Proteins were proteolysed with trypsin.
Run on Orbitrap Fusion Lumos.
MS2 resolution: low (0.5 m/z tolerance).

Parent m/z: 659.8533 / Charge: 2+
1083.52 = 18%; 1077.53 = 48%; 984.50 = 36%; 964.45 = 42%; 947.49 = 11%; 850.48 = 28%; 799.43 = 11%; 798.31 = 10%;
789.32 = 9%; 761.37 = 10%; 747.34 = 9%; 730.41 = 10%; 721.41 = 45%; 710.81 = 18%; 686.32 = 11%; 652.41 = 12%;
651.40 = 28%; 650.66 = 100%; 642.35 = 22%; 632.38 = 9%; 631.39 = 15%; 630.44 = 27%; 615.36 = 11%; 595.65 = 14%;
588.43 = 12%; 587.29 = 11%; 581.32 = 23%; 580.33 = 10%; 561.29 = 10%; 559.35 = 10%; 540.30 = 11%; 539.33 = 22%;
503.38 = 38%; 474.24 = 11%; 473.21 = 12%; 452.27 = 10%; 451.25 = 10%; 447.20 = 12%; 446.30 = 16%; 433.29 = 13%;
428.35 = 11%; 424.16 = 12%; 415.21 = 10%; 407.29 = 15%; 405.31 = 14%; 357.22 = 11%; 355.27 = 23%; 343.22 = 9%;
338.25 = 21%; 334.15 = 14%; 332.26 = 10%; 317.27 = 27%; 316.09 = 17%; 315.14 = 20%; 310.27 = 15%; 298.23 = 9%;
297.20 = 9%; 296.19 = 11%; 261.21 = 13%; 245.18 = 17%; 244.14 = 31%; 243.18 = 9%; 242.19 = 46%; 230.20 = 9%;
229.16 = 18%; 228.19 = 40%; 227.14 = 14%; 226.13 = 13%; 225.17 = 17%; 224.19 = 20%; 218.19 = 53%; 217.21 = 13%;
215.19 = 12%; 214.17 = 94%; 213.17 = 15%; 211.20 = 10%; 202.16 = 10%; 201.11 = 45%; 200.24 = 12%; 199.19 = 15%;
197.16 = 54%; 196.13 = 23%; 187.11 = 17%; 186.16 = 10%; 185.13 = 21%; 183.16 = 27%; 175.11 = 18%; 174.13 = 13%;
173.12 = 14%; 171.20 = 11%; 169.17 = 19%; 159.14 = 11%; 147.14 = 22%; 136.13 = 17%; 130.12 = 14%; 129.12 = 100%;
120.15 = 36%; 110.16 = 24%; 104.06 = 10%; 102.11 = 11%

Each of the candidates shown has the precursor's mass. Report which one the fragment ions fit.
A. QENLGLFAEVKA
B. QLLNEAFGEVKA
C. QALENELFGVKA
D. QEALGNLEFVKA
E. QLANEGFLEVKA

Pick B, QLLNEAFGEVKA.

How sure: 0.99
Identified fragments: 120.15 immonium F, 201.11 y2-17, 214.17 a2, 218.19 y2, 224.19 b2-18, 242.19 b2, 317.27 y3, 338.25 b3-17, 355.27 b3, 446.30 y4, 451.25 b4-18, 452.27 b4-17, 503.38 y5, 539.33 y10^2, 580.33 b5-18, 581.32 b5-17, 650.66 prec-18^2, 721.41 y7, 799.43 b7-17, 850.48 y8, 947.49 y9-17, 964.45 y9, 984.50 b9-18, 1077.53 y10